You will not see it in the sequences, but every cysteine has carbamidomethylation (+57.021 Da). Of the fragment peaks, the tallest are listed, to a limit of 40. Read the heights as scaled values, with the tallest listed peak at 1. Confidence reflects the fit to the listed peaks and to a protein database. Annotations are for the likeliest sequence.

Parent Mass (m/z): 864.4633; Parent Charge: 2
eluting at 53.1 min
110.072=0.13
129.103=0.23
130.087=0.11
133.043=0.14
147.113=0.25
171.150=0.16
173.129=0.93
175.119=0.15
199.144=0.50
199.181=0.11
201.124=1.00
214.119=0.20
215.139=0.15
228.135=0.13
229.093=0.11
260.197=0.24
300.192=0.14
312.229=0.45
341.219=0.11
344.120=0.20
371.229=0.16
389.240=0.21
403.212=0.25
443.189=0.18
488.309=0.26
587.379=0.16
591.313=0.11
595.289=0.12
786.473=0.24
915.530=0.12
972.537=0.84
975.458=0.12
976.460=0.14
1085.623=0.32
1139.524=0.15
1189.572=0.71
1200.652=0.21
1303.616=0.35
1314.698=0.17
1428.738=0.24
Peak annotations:
  147.11 y1 +K
  260.20 y2 +L
  389.24 y3 +E
  488.31 y4 +V
  587.38 y5 +V
  786.47 y7 +AQ
  972.54 y9 +GE
  1085.62 y10 +L
  1200.65 y11 +D
  1314.70 y12 +N
  1428.74 y13 +N
  201.12 b2 +TV
  300.19 b3 +V
  129.10 y1-H2O
  130.09 y1-NH3
  371.23 y3-H2O
  173.13 a2
  171.15 int. VV-CO
  199.14 int. VV
  214.12 int. VN
  228.14 int. QV
  229.09 int. NN
  344.12 int. NND
  443.19 int. VNND
Rank 1: TVVNNDLGEAQVVELK
Match confidence: very high, 99%
Modified residues: none
Theoretical neutral mass: 1726.9101 Da
Precursor error: +1.1 ppm
Cleavages seen: 12 of 15
Source protein: Ubiquitin-protein ligase E3C (UBE3C, Q15386)
Position in protein: 888-903
Measured neutral mass: 1726.912 Da

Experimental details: Taxonomy: Homo sapiens. Conditions of this sample: material: kidney tissue; method: LC-MS/MS, Q Exactive HF. How were the ions fragmented? By HCD.